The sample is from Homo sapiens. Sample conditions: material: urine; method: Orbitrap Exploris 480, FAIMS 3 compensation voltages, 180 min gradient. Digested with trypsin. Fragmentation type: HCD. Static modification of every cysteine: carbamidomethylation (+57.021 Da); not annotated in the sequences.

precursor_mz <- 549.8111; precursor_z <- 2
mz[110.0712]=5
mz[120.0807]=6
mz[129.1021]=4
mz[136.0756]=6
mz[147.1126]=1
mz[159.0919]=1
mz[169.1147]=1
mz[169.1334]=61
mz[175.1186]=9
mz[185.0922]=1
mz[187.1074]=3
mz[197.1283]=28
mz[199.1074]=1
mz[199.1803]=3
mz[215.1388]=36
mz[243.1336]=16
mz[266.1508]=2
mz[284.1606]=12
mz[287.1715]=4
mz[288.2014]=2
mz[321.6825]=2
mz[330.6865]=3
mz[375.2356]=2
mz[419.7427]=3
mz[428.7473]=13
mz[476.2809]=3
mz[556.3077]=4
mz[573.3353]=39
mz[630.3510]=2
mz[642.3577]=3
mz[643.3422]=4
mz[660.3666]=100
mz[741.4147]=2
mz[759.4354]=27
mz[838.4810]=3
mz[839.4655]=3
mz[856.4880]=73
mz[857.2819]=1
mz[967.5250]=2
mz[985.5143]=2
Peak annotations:
  175.1186 y1 +R
  288.2014 y2 +L
  375.2356 y3 +S
  476.2809 y4 +T
  573.3353 y5 +P
  287.1715 y5 2+
  660.3666 y6 +S
  330.6865 y6 2+
  759.4354 y7 +V
  856.4880 y8 +P
  428.7473 y8 2+
  243.1336 b2 +IE
  556.3077 y5-NH3
  642.3577 y6-H2O
  643.3422 y6-NH3
  321.6825 y6-H2O 2+
  838.4810 y8-H2O
  839.4655 y8-NH3
  419.7427 y8-H2O 2+
  967.5250 y9-H2O
  215.1388 a2
  169.1334 int PV-CO
  185.0922 int SP
  187.1074 int VS
  197.1283 int PV
  199.1074 int PT
  266.1508 int PVS-H2O
  284.1606 int PVS
Candidate: IEPVSPTSLR
Chance of being right: 0.99
Elemental formula: C48H83N13O16
Mass error: -0.4 ppm
Intensity explained: 93%
Bond coverage: 8 of 9
Species: Homo sapiens
Observed mass: 1097.608 Da
Cleavage: one end was not made by the enzyme
Stretches of unproven order: I1-E2